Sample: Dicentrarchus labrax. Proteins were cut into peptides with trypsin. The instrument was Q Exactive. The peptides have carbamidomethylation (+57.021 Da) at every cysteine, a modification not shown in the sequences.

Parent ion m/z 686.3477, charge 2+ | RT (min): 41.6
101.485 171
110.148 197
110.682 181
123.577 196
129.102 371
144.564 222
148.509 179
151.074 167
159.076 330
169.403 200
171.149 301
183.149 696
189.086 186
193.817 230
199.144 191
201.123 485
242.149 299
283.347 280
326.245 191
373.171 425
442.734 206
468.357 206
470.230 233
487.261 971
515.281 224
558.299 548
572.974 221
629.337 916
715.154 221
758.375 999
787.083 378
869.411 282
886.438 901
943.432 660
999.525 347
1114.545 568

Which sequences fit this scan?
TGVDLQEAAPQSR, probability 99%

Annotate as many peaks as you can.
{"b2": 159.076, "int. LQ": 242.149, "b4": 373.171, "y4": 487.261, "y5": 558.299, "y6": 629.337, "y7": 758.375, "y8-17": 869.411, "y8": 886.438, "y9": 999.525, "y10": 1114.545}

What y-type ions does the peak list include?
y4, y5, y6, y7, y8, y9 and y10.

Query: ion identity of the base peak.
Ion y7 is the peak at m/z 758.375: the last 7 residues (EAAPQSR), charge 1+.

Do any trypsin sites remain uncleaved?
It has none.

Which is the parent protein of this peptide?
small monomeric GTPase (RAB5C, E6ZHD9), residues 200 to 212; number of other genes with the same peptide: 1.